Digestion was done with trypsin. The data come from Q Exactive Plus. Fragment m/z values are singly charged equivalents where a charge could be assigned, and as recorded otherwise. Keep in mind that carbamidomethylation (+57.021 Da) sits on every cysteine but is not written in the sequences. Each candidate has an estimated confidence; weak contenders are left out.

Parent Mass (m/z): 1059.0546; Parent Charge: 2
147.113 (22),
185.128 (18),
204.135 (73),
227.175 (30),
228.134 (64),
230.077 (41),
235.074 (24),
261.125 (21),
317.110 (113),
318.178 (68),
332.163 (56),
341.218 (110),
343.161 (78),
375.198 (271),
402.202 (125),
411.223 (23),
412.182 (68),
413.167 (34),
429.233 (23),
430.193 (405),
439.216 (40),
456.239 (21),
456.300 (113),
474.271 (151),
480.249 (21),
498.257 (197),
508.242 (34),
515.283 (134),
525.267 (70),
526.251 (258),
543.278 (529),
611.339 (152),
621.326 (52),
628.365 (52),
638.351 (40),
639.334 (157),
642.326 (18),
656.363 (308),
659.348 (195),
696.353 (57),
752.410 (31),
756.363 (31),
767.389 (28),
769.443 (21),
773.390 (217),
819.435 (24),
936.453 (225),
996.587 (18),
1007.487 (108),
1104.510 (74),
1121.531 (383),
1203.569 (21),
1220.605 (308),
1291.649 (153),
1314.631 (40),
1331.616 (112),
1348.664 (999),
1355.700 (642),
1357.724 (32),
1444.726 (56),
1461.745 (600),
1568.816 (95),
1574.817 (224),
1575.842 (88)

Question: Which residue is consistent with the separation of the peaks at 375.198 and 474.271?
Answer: Subtraction gives 99.073, which matches the residue mass of valine (V) (99.068).

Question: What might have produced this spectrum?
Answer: ISDNLLLGAVNAYNGQVGNGK 99%

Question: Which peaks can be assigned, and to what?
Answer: {"147.113": "y1", "204.135": "y2", "227.175": "int. LL", "228.134": "int. NL", "230.077": "int. DN", "317.110": "int. SDN", "318.178": "y3", "341.218": "int. NLL", "343.161": "int. DNL", "375.198": "y4", "402.202": "a4", "412.182": "b4-H2O", "413.167": "b4-NH3", "430.193": "b4", "474.271": "y5", "515.283": "a5", "525.267": "b5-H2O", "526.251": "b5-NH3", "543.278": "b5", "628.365": "a6", "638.351": "b6-H2O", "639.334": "b6-NH3", "642.326": "y7-NH3", "656.363": "b6", "659.348": "y7", "756.363": "y8-NH3", "769.443": "b7", "773.390": "y8", "936.453": "y9", "1007.487": "y10", "1104.510": "y11-NH3", "1121.531": "y11", "1203.569": "y12-NH3", "1220.605": "y12", "1291.649": "y13", "1348.664": "y14", "1444.726": "y15-NH3", "1461.745": "y15", "1574.817": "y16"}

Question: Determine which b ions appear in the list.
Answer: b4, b5, b6 and b7.